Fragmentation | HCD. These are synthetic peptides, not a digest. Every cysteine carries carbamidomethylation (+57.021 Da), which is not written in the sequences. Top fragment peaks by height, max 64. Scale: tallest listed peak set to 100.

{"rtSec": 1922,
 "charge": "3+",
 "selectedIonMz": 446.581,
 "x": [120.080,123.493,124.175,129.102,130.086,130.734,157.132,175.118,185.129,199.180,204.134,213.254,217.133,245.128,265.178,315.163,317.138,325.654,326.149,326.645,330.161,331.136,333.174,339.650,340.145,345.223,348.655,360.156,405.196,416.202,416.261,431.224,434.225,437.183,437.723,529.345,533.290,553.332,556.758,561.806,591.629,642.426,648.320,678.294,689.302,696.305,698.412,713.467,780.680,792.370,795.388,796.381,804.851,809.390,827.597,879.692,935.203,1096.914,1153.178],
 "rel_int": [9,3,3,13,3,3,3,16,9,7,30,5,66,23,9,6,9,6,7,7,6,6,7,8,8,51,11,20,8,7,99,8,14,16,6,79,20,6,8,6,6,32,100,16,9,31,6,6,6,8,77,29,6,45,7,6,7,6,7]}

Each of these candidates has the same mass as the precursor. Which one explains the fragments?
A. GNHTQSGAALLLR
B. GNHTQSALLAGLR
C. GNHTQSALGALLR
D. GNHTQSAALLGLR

Final answer: B, GNHTQSALLAGLR.

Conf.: 0.99
Peak labels: 175.118 [y1], 345.223 [y3], 416.261 [y4], 529.345 [y5], 265.178 [y5^2+], 642.426 [y6], 713.467 [y7], 696.305 [b7], 348.655 [b7^2+], 809.390 [b8], 405.196 [b8^2+], 678.294 [b7-H2O], 339.650 [b7-H2O^2+], 340.145 [b7-NH3^2+], 792.370 [b8-NH3], 157.132 [int(AL-CO)], 185.129 [int(AL)]